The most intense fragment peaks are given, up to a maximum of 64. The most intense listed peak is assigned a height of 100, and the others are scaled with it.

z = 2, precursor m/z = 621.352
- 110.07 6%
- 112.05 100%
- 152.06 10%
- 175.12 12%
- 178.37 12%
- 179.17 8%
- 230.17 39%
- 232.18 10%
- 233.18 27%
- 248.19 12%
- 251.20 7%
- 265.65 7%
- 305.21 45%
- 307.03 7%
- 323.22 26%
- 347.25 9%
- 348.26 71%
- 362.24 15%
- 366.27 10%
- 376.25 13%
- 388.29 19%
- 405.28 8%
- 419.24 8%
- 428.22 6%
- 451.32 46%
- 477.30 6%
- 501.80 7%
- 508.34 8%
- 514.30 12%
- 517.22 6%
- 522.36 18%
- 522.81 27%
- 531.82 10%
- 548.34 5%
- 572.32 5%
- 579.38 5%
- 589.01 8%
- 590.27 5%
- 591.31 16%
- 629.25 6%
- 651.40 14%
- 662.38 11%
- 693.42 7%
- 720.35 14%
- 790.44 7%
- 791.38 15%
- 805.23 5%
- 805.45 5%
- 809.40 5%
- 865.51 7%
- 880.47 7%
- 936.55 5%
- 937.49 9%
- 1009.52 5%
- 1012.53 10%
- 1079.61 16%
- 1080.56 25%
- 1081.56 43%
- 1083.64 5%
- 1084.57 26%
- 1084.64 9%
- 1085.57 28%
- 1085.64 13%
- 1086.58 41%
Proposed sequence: [TMTpro]-GGGDEAK[TMTpro]
Probability: 90%
Other possibilities: n/a
Mods: a TMTpro tag on the N-terminus and a TMTpro tag on K7; Molecular formula: C40[13C]14H90N10[15N]4O18; Calculated mass: 1240.6909 Da; Backbone bonds with an ion: 4 of 6; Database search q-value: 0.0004; Source protein: Na(+)/H(+) exchange regulatory cofactor NHE-RF1 (Nherf1, P70441); Observed mass: 1240.689 Da
Annotated peaks:
| m/z | ion |
|---|---|
| 451.32 | y1 |
| 522.36 | y2 |
| 651.40 | y3 |
| 880.47 | y6 |
| 362.24 | b1 |
| 591.31 | b4 |
| 720.35 | b5 |
| 791.38 | b6 |
| 305.21 | whole tag |

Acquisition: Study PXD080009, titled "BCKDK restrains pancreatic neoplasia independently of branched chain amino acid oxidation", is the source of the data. Species of origin: Mus musculus. Sample conditions: material: pancreas tissue; extract: phosphopeptide enrichment (Fe-NTA). Digestion was done with trypsin. Instrument: Orbitrap Fusion Lumos (fragmentation by HCD).